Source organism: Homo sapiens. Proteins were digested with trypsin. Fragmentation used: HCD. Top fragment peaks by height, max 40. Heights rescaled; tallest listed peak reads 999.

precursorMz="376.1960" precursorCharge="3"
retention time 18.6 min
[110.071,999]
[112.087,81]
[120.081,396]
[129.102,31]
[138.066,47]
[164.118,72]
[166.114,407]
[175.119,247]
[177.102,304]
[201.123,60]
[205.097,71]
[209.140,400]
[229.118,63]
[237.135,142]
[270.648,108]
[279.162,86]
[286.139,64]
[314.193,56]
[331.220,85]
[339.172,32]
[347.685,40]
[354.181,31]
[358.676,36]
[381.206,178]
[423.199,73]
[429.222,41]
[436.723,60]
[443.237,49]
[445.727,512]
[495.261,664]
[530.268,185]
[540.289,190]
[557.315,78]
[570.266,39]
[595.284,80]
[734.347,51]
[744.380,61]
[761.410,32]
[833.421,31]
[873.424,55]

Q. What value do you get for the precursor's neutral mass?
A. Computed: 1125.566 Da. Method: (m/z − 1.00728) × 3.

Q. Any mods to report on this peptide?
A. No reportable modification.

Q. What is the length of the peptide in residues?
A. Residue count: 9.

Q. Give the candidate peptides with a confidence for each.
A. HVEGFPERR 99%

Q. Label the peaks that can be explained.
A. 175.12: y1, 331.22: y2, 166.11: y2^2, 557.32: y4, 279.16: y4^2, 761.41: y6, 381.21: y6^2, 445.73: y7^2, 495.26: y8^2, 237.14: b2, 423.20: b4, 570.27: b5, 314.19: y2-NH3, 443.24: y3-NH3, 540.29: y4-NH3, 270.65: y4-NH3^2, 744.38: y6-NH3, 873.42: y7-NH3, 436.72: y7-H2O^2, 209.14: a2, 177.10: GF-CO internal, 201.12: VE-CO internal, 205.10: GF internal, 229.12: VE internal, 286.14: VEG internal, 110.07: immonium H, 112.09: immonium R-NH3, 120.08: immonium F

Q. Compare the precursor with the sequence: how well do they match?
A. Since the calculated m/z is 376.1966, the error works out to -1.6 ppm.

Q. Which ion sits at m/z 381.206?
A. m/z 381.206 is y6^2: the last 6 residues (GFPERR), charge 2+.